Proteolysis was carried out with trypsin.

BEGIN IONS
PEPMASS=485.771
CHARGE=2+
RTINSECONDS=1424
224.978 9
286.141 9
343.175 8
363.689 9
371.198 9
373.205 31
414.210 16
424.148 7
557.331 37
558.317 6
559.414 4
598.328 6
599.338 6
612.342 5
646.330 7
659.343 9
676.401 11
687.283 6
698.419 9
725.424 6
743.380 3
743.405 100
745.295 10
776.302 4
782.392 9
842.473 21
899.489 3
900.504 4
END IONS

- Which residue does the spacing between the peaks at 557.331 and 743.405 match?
  The observed gap, 186.074, agrees with the residue mass of tryptophan (W), 186.079.

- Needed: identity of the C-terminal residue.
  Lysine, written K.

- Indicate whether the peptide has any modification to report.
  Negative.

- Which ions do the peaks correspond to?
  373.21: y3, 557.33: y5, 743.41: y6, 842.47: y7, 899.49: y8, 414.21: b4, 598.33: b6, 363.69: y6-17^2+, 343.18: GVW internal

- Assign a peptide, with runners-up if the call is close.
  AGVWAIPEK
Assignment confidence: very high, 99%
Alternative assignments: none